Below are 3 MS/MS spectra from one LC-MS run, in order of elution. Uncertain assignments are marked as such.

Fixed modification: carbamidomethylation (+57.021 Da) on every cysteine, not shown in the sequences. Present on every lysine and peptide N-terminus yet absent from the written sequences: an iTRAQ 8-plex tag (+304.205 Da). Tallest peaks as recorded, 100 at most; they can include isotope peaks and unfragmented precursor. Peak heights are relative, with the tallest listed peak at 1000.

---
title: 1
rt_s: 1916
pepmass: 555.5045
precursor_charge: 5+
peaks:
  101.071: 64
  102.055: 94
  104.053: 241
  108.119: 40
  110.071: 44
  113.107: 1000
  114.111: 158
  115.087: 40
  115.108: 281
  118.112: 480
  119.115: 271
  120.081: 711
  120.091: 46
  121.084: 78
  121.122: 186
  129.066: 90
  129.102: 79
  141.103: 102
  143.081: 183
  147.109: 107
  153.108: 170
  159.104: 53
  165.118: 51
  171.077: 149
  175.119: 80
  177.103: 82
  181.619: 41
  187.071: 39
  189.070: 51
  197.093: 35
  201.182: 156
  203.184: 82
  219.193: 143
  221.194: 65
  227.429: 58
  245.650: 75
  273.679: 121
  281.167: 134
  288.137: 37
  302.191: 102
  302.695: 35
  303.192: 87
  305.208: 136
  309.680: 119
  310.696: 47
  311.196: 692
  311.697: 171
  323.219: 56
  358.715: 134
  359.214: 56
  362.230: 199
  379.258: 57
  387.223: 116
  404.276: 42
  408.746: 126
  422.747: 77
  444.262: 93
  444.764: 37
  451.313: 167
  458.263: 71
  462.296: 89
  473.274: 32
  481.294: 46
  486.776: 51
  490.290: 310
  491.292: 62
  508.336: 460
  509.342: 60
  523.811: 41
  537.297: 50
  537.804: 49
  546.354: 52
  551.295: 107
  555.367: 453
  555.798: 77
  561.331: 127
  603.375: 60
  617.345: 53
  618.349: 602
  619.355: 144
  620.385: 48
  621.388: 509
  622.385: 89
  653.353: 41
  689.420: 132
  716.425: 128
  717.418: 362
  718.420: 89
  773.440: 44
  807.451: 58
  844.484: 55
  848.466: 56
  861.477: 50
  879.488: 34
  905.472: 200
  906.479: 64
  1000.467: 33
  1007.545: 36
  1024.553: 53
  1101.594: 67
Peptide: GQAGVMGFP(+15.99)GP(+15.99)KGAAGEP(+15.99)GK, likely, 75%
Peak labels: Imm-Q at 101.071, Imm-E at 102.055, Imm-M at 104.053, reporter ion at 113.107, reporter ion at 114.111, internal AA-CO at 115.087, reporter ion at 115.108, reporter ion at 118.112, reporter ion at 119.115, reporter ion at 121.122, internal AG at 129.066, internal AA at 143.081, internal P(+15.99)G at 171.077, internal GE at 187.071, internal MG at 189.070, internal GVM at 288.137, intact tag at 305.208, y3^2 at 311.196, y3^2 iso1 at 311.697, b1 at 362.230, y1 at 451.313, a2 at 462.296, b2-NH3 at 473.274, b2 at 490.290, b2 iso1 at 491.292, y2 at 508.336, y2 iso1 at 509.342, internal P(+15.99)K at 546.354, b3 at 561.331, y3-H2O at 603.375, b4 at 618.349, b4 iso1 at 619.355, y3 at 621.388, a5 at 689.420, internal P(+15.99)GP(+15.99)K at 716.425, b5 at 717.418, b5 iso1 at 718.420, internal P(+15.99)GP(+15.99)KG at 773.440, y5 at 807.451, internal P(+15.99)GP(+15.99)KGA at 844.484, b6 at 848.466, y12^2 at 861.477, b7 at 905.472, b7 iso1 at 906.479

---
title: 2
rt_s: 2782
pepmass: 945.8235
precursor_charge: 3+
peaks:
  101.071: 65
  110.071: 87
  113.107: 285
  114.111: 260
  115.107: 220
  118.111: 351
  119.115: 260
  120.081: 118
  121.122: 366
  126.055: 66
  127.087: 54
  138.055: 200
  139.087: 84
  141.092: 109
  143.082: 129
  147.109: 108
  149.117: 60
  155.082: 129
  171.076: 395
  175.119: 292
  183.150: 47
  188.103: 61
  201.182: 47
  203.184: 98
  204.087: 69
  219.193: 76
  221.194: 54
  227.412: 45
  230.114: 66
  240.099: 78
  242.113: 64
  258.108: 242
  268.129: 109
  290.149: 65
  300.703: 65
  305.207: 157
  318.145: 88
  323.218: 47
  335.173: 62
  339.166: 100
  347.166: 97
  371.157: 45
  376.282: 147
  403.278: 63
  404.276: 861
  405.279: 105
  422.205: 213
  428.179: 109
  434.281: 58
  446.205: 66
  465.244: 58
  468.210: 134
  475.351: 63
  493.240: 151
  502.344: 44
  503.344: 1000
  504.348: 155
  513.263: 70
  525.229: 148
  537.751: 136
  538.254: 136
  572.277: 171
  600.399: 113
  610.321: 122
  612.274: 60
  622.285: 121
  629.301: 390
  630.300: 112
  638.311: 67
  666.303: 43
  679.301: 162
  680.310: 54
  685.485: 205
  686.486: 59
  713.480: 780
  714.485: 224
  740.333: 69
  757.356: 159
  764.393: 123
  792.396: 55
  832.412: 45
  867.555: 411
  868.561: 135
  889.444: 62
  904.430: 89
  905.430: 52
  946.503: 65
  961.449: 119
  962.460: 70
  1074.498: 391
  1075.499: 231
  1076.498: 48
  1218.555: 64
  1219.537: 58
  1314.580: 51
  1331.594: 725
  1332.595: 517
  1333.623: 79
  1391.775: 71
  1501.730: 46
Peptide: VVPLPGPP(+15.99)GAEGLP(+15.99)GSP(+15.99)GFQGPQGDR, likely, 65%
Peak labels: Imm-Q at 101.071, reporter ion at 113.107, reporter ion at 114.111, reporter ion at 115.107, reporter ion at 118.111, reporter ion at 119.115, reporter ion at 121.122, internal PG-CO at 127.087, internal P(+15.99)G-CO at 143.082, internal PG at 155.082, internal P(+15.99)G at 171.076, y1 at 175.119, internal GAE-H2O at 240.099, internal P(+15.99)GA at 242.113, internal GAE at 258.108, internal GPP(+15.99) at 268.129, y2 at 290.149, internal P(+15.99)GF at 318.145, internal PP(+15.99)GA at 339.166, y3 at 347.166, internal P(+15.99)GAE at 371.157, a1 at 376.282, b1 at 404.276, b1 iso1 at 405.279, internal PGPP(+15.99)G at 422.205, internal P(+15.99)GAEG at 428.179, internal P(+15.99)GFQ at 446.205, internal PP(+15.99)GAE at 468.210, a2 at 475.351, internal PGPP(+15.99)GA at 493.240, b2 at 503.344, b2 iso1 at 504.348, internal PP(+15.99)GAEG at 525.229, y10^2 at 537.751, y10^2 iso1 at 538.254, y5 at 572.277, b3 at 600.399, y6-NH3 at 612.274, y6 at 629.301, y6 iso1 at 630.300, y13^2 at 666.303, b4 at 713.480, b4 iso1 at 714.485, y7-NH3 at 740.333, y7 at 757.356, b6 at 867.555, b6 iso1 at 868.561, y8 at 904.430, y8 iso1 at 905.430, y9 at 961.449, y9 iso1 at 962.460, y10 at 1074.498, y10 iso1 at 1075.499, y10 iso2 at 1076.498, y12 at 1218.555, y13-NH3 at 1314.580, y13 at 1331.594, y13 iso1 at 1332.595, b12 at 1391.775, y15 at 1501.730

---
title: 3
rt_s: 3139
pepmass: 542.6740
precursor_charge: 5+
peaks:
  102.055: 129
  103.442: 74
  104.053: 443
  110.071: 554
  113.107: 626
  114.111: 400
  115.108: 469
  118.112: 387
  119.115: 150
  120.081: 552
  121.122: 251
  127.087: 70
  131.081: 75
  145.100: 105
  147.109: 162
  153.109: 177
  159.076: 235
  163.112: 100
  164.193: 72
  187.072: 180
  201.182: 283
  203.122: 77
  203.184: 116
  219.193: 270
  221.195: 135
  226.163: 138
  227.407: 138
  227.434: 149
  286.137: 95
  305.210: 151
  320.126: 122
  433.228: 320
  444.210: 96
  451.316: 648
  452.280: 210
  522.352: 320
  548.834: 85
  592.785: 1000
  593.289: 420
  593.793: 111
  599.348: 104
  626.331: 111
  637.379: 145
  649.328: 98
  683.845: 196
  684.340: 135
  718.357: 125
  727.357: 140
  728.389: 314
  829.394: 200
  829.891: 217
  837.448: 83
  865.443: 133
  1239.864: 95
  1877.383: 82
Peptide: FFEHFGDLSSADAVMNN(+0.98)AK, very likely, 85%
Peak labels: Imm-E at 102.055, Imm-M at 104.053, Imm-H at 110.071, reporter ion at 113.107, reporter ion at 114.111, reporter ion at 115.108, reporter ion at 118.112, reporter ion at 119.115, reporter ion at 121.122, internal SA-CO at 131.081, internal SA at 159.076, internal AD at 187.072, y1^2 at 226.163, internal GDL at 286.137, intact tag at 305.210, internal FGD at 320.126, b4^2 at 433.228, y1 at 451.316, b1 at 452.280, y2 at 522.352, b7^2 at 592.785, b7^2 iso1 at 593.289, b7^2 iso2 at 593.793, b2 at 599.348, y3 at 637.379, b8^2 at 649.328, b9-H2O^2 at 683.845, b10-H2O^2 at 727.357, b3 at 728.389, b12^2 at 829.394, b12^2 iso1 at 829.891, a4 at 837.448, b4 at 865.443

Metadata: The sample is from Capra hircus. The sample: strain: Anhui white goat; material: ovary; itraq mix: prepubertal and pubertal ovaries. Enzyme: trypsin. Instrument for these spectra: Q Exactive HF.